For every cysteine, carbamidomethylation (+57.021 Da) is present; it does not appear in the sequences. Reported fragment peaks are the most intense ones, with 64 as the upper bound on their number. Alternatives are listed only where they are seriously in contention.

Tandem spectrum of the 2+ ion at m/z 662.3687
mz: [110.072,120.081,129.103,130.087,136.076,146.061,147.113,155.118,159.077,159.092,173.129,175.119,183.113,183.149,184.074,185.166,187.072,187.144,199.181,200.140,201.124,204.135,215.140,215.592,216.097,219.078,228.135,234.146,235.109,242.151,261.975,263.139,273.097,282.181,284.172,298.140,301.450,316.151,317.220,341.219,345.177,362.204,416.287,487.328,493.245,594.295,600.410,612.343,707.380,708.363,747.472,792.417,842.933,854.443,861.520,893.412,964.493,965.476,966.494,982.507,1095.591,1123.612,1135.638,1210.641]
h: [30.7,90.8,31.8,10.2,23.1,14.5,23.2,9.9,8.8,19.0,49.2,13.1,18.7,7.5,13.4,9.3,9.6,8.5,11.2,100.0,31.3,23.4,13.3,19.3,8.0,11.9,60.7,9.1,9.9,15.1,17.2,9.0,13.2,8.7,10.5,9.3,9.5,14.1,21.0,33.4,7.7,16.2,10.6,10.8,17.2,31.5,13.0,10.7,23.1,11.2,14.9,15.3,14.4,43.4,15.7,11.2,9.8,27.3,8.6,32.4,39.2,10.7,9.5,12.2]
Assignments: 147.113 -> y1 +K; 204.135 -> y2 +G; 317.220 -> y3 +L; 416.287 -> y4 +V; 487.328 -> y5 +A; 600.410 -> y6 +L; 747.472 -> y7 +F; 861.520 -> y8 +N; 1123.612 -> y10 +DF; 1210.641 -> y11 +S; 201.124 -> b2 +LS; 316.151 -> b3 +D; 129.103 -> y1-H2O; 130.087 -> y1-NH3; 183.113 -> b2-H2O; 298.140 -> b3-H2O; 173.129 -> a2; 341.219 -> internal AVLG; 120.081 -> immonium F
ID: LSDFNFLAVLGK - 99%
Modifications: none
Molecular formula: C63H98N14O17
Explained intensity: 35%
Cleavages seen: 11 of 11
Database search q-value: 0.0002
Observed mass: 1322.723 Da
Order taken from the database: none

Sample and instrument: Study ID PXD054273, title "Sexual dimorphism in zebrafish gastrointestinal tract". The analysed material came from Danio rerio. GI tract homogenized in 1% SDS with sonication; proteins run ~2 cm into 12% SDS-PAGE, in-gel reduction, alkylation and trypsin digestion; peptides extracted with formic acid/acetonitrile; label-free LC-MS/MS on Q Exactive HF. Conditions of this sample: material: gastrointestinal tract. Protease: trypsin. Fragmentation: HCD; instrument: Q Exactive HF.